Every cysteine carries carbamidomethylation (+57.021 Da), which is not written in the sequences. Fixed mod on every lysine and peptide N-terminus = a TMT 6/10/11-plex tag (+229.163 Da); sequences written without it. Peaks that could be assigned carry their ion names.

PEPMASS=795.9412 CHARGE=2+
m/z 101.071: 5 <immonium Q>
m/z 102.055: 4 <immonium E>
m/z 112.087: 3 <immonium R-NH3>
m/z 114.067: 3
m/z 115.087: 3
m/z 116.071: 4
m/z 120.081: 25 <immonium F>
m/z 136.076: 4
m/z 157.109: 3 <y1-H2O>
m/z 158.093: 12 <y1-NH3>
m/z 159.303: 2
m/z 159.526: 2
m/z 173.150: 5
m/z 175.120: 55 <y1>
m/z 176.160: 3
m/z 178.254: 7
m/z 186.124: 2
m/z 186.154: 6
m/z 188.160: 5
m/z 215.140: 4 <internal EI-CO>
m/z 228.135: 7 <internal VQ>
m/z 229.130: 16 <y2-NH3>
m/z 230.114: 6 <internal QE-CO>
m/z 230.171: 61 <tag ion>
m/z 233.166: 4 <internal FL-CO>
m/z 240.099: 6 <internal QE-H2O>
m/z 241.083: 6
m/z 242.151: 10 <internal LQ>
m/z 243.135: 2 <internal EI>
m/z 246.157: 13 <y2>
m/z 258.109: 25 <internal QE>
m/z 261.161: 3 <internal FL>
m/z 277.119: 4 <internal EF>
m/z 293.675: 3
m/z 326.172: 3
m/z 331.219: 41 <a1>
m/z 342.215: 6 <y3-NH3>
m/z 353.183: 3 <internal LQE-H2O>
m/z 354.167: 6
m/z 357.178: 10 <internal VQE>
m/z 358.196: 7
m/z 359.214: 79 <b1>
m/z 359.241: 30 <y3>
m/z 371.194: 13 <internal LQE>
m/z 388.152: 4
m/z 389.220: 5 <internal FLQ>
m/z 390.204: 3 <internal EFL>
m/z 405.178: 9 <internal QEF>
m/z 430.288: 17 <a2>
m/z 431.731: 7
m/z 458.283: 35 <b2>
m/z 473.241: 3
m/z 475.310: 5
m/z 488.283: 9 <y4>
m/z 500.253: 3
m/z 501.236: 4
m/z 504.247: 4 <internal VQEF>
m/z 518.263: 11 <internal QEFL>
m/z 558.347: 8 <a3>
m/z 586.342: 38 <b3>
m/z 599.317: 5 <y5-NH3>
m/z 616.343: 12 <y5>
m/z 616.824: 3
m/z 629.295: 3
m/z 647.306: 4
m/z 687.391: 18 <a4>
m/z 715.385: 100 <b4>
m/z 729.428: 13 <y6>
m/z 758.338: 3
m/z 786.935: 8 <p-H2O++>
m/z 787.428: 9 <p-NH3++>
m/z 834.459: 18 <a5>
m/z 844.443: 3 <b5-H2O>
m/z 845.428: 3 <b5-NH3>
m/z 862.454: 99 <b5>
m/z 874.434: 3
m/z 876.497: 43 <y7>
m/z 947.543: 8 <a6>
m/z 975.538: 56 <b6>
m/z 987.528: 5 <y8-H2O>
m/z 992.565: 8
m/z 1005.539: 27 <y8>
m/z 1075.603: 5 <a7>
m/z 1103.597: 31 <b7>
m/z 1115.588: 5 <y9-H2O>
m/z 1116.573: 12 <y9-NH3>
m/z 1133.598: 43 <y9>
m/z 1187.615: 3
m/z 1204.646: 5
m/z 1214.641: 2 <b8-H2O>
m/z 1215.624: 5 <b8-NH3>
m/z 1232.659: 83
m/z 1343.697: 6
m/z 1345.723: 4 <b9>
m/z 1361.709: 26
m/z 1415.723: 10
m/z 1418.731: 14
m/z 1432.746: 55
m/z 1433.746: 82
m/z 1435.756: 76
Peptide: EVQEFLQEIAR
Certainty: confident
Modified residues: only the fixed ones
Calculated mass: 1589.8616 Da
Explained intensity: 70%
Protein's organism: Desulfitobacterium hafniense

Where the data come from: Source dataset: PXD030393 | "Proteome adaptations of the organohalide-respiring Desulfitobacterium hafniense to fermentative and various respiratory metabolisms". Sample: Desulfitobacterium hafniense DCB-2. The sample: strain: DCB-2; material: cells; extract: OFF-Gel peptide fraction; fraction: 01. The enzyme used for digestion was trypsin. Fragmentation: HCD; instrument: Orbitrap Fusion Lumos.